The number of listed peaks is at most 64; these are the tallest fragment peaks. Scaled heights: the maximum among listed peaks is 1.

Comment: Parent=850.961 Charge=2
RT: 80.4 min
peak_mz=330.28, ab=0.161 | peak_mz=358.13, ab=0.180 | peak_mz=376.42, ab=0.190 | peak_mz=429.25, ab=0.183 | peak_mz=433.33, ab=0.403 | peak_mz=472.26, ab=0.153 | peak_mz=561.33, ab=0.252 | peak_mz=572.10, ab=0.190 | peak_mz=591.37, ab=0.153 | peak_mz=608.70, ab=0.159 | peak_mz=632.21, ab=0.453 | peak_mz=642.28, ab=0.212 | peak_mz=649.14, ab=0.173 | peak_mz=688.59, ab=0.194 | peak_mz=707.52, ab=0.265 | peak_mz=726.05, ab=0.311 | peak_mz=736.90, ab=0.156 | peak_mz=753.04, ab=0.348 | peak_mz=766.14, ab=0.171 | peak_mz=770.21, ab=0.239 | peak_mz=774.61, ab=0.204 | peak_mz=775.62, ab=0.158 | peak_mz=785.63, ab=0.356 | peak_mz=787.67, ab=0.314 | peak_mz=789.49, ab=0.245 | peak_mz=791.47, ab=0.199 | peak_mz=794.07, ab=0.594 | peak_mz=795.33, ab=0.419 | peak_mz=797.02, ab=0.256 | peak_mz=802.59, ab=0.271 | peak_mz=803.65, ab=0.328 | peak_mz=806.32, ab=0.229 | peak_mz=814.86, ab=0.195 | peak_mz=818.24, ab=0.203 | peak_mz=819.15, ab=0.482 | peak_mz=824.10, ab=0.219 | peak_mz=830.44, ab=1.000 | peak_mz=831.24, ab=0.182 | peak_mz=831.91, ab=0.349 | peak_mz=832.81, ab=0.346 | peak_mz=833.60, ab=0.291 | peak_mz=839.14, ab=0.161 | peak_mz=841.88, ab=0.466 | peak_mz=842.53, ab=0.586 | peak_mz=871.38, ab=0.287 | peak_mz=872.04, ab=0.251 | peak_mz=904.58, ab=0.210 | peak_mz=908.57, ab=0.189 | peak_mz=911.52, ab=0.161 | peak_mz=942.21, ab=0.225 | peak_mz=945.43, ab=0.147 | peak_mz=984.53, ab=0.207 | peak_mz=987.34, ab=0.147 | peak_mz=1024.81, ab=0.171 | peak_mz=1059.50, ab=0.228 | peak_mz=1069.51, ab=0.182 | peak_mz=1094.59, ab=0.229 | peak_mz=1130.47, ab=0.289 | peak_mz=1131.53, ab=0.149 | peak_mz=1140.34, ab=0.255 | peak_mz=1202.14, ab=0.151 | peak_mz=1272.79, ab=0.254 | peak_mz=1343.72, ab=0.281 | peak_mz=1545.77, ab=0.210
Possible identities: {"(+229.16)-QAAAANDLGGIEVSR": "99%"}
Molecular formula: C68[13C]4H122N21[15N]O25 | Calculated monoisotopic mass: 1699.9056 Da | Backbone bonds with an ion: 7 of 14 | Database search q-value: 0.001 | Organism: Paratrimastix pyriformis | Stretches of unproven order: G9-R15
Marked peaks: y8 at 830.44, y9 +D at 945.43, y10 +N at 1059.50, y11 +A at 1130.47, y13 +AA at 1272.79, y14 +A at 1343.72, b1 +(+229.16)-Q at 358.13, b2 +A at 429.25, b5 +AAA at 642.28, b7 +ND at 871.38, b8 +L at 984.53, a1 at 330.28, a3 or y4-H2O at 472.26, p-H2O^2+ at 841.88, y8 iso1 at 831.24, y11 iso1 at 1131.53

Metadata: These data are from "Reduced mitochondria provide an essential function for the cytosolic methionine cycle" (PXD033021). The sample material stems from Paratrimastix pyriformis. Conditions of this sample: material: cells; tmt channels: differential centrifugation subcellular fractions (LOPIT). Protease for the digest: trypsin. Fragmentation was carried out by CID, with Orbitrap Fusion as the instrument. Fragment masses are of low resolution, good to about 0.5 m/z.